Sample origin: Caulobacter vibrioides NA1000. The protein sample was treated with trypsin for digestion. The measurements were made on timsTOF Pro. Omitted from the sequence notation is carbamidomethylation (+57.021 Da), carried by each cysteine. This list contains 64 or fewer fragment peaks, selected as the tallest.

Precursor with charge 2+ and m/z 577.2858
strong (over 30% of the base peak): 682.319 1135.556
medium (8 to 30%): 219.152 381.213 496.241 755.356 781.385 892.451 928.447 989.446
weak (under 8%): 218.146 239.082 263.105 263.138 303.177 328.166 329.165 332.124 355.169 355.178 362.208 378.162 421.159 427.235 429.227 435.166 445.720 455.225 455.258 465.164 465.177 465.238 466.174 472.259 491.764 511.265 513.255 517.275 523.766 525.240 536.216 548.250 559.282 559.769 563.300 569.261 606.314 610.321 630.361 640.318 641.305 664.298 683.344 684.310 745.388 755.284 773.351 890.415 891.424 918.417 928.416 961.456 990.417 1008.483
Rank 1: QPFVWDYAK
Match confidence: 99%
Could also be: nothing close
Precursor mass error: -2.9 ppm
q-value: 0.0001
Protein: Alkaline phosphatase (CCNA_02545, A0A0H3CCE1)
Identified fragments: y2 218.146, y3 381.213, y4 496.241, y5 682.319, y6 781.385, y7 928.447, y8^2 513.255, b4 472.259, b6 773.351, y5-18 664.298, y8-17 1008.483, b3-18 355.178, b4-17 455.225, b5-18 640.318, b5-17 641.305, b6-18 755.356, b7-18 918.417, b8-18 989.446, b8-17 990.417, int WDY 465.177, int WDYA 536.216, int FVWD 548.250